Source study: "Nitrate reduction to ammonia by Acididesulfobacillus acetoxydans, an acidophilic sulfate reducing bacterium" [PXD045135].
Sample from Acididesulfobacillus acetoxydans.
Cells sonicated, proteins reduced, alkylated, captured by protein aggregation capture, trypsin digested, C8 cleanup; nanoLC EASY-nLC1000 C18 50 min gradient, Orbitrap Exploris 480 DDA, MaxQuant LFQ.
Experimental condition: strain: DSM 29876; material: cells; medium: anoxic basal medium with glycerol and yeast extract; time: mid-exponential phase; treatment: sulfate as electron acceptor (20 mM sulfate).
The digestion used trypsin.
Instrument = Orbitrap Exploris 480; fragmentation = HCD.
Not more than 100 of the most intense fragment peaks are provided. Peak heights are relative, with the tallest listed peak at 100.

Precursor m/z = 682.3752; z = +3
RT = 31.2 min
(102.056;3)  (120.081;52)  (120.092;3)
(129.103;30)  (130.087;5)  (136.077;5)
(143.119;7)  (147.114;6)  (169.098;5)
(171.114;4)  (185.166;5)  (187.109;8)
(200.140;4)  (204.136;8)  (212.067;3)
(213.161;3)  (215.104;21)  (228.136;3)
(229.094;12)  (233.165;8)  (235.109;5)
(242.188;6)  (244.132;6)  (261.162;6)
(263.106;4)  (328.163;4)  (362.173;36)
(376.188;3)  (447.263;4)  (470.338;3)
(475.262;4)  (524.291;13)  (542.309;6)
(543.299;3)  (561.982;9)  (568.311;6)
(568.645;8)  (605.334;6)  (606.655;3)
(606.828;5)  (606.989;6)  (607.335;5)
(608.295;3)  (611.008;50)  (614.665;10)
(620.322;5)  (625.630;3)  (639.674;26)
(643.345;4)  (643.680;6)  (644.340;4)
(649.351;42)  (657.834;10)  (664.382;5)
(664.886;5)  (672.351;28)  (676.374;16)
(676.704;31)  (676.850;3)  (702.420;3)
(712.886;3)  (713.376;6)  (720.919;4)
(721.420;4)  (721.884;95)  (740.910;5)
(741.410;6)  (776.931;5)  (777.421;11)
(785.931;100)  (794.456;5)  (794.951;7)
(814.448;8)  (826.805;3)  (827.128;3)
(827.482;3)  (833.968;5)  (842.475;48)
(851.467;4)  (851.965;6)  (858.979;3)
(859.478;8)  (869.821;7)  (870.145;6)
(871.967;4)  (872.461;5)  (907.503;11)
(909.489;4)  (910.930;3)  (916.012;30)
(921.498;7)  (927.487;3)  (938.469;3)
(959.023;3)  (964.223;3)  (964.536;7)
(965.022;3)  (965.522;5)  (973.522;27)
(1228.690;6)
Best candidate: VDFLKVMERLQNRPDGK
Estimated probability: 0.99
Also possible: none in contention
Mods: none
Monoisotopic mass: 2044.0888 Da
Bonds covered: 10 of 16
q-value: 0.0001
Neutral mass: 2044.104 Da
Assigned peaks: immonium E = 102.056, immonium F = 120.081, y1-18 = 129.103, y1-17 = 130.087, y1 = 147.114, a2 = 187.109, y2 = 204.136, b2 = 215.104, int FL-28 = 233.165, int DF-28 = 235.109, int LK = 242.188, int FL = 261.162, int DF = 263.106, b3 = 362.173, int DFL = 376.188, a4 = 447.263, b4 = 475.262, y9^2 = 542.309, y14^3 = 561.982, y10^2 = 606.828, y10^2 iso1 = 607.335, y15^3 = 611.008, y16^3 = 649.351, y11^2 = 672.351, p-18^3 = 676.374, p-17^3 = 676.704, b6 = 702.420, y12-18^2 = 712.886, y12-17^2 = 713.376, y12^2 = 721.884, y13-18^2 = 776.931, y13-17^2 = 777.421, y13^2 = 785.931, y14-17^2 = 833.968, y14^2 = 842.475, y15-17^2 = 907.503, y8-18 = 909.489, y15^2 = 916.012, b15^2 = 921.498, y16-17^2 = 965.022, y16-17^2 iso1 = 965.522, y16^2 = 973.522